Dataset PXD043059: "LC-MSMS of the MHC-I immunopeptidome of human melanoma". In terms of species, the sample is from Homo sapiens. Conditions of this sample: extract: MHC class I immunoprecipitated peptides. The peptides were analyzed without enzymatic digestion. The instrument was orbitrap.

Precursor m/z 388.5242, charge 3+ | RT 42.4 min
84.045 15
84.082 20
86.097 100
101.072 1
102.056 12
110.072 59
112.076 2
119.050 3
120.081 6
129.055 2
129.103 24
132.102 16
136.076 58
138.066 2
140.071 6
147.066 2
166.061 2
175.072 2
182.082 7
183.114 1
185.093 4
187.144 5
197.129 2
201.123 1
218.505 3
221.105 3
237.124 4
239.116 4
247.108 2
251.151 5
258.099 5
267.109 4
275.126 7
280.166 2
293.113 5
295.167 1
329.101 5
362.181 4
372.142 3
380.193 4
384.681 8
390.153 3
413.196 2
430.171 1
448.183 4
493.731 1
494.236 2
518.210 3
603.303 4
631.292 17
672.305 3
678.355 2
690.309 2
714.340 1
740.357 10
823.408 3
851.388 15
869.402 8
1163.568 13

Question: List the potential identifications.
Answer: HHDQLHTYL
Estimated confidence: 99%

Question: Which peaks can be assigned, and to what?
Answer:
y1	132.102
y2	295.167
b2	275.126
b2^2	138.066
b3	390.153
b4	518.210
b5	631.292
b6^2	384.681
b7	869.402
b3-H2O	372.142
b7-H2O	851.388
a5	603.303
precursor	1163.568
int HT-H2O	221.105
int HT	239.116
int LH	251.151
int HDQL	494.236
imm Q-NH3	84.045
imm L/I	86.097
imm Q	101.072
imm H	110.072
imm Y	136.076

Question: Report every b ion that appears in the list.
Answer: b2, b3, b4, b5, b6 and b7.

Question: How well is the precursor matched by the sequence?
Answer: Referenced to the computed m/z of 388.5246, the error is -1.0 ppm.

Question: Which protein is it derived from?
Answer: Ribosomal protein S6 kinase alpha-4 (RPS6KA4, O75676), residues 473 to 481.